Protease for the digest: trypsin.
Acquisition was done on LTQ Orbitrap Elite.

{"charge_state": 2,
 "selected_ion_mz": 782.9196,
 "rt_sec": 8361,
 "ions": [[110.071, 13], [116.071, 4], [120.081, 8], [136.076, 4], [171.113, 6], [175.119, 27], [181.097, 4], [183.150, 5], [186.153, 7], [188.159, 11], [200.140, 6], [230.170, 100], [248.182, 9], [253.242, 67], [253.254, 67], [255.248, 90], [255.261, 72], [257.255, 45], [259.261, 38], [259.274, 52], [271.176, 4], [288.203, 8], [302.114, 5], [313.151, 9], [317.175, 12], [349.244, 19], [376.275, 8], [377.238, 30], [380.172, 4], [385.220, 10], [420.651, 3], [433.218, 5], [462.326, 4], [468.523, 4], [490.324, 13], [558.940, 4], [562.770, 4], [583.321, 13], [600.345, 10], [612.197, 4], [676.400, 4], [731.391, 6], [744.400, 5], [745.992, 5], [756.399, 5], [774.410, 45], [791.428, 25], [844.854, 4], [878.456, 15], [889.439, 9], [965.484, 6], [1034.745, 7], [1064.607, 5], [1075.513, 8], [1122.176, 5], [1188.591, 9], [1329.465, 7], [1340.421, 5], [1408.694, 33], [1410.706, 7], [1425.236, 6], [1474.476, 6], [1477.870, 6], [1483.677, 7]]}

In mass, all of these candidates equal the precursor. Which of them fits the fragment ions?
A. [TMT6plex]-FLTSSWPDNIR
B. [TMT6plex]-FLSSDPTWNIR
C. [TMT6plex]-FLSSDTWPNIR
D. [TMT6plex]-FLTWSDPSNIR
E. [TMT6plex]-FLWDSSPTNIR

Candidate E.

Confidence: near certain, 99%
Annotated peaks:
120.08 immonium F
175.12 y1
230.17 intact tag
271.18 y2-NH3
288.20 y2
313.15 int. PTN
349.24 a1
377.24 b1
385.22 y3-NH3
462.33 a2
490.32 b2
583.32 y5-NH3
600.35 y5
676.40 b3
756.40 y7-H2O
774.41 y7
791.43 b4
878.46 b5
889.44 y8
965.48 b6
1075.51 y9
1188.59 y10